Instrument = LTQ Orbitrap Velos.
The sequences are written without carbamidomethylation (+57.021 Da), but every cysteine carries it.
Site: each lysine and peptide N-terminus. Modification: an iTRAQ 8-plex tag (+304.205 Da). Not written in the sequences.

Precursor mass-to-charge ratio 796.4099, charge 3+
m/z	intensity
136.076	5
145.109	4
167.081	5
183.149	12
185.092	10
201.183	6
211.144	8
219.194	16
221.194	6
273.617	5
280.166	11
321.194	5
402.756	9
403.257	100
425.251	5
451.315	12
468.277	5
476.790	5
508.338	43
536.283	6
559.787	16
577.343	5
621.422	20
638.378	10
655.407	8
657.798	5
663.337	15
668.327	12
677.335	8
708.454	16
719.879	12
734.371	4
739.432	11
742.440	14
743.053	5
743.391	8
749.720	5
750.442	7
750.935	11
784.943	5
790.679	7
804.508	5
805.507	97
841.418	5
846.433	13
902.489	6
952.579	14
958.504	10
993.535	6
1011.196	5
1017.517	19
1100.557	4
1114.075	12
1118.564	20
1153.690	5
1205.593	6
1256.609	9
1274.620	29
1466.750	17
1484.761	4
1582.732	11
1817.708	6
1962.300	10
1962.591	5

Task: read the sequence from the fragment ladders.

Converting the precursor at m/z 796.4099 (3+) to neutral mass gives 2386.208 Da.

Reading from the C-terminal end, the y series starts at water plus a proton (19.018):
y1 451.315: +432.297 = K(+304.21)
y2 508.338: +57.023 = G
y3 621.422: +113.084 = L/I
y4 708.454: +87.032 = S
y5 805.507: +97.053 = P
Gap from the last y ion to MH+: 1581.71 = an unresolved gap

b ladder as read from the N-terminus, with a proton (1.007) as the base:
b1 468.277: +467.270 = Y with the terminal +304.21
b3 638.378: +170.101 = a mass that would fit A + V, or G + L/I
b4 739.432: +101.054 = T
b5 902.489: +163.057 = Y
b6 1017.517: +115.028 = D
b7 1118.564: +101.047 = T
b8 1205.593: +87.029 = S
b? 1582.732: +377.139 = an unresolved gap

The steps fix Y[gap 170.101]TYDTS[gap 377.139]PSLGK, where a mass stands for residues that they leave open. Read L as L or I.

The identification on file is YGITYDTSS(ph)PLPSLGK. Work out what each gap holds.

GI accounts for the 170.101 gap (calc. 170.106).
S(ph)PL accounts for the 377.139 gap (calc. 377.135).
Its calculated mass is 2386.228 Da, and the precursor gives 2386.208.

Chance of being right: 95%
Peak assignments: [(451.315, "y1"), (508.338, "y2"), (621.422, "y3"), (708.454, "y4"), (805.507, "y5"), (403.257, "y5 2+"), (468.277, "b1"), (638.378, "b3"), (739.432, "b4"), (902.489, "b5"), (1017.517, "b6"), (1118.564, "b7"), (1205.593, "b8"), (1582.732, "b11"), (734.371, "y11-H2O 2+"), (1100.557, "b7-H2O"), (1274.620, "b9-H3PO4"), (1484.761, "b11-H3PO4"), (167.081, "int PS-H2O"), (183.149, "int PL-CO"), (185.092, "int PS"), (211.144, "int PL"), (136.076, "Y immonium")]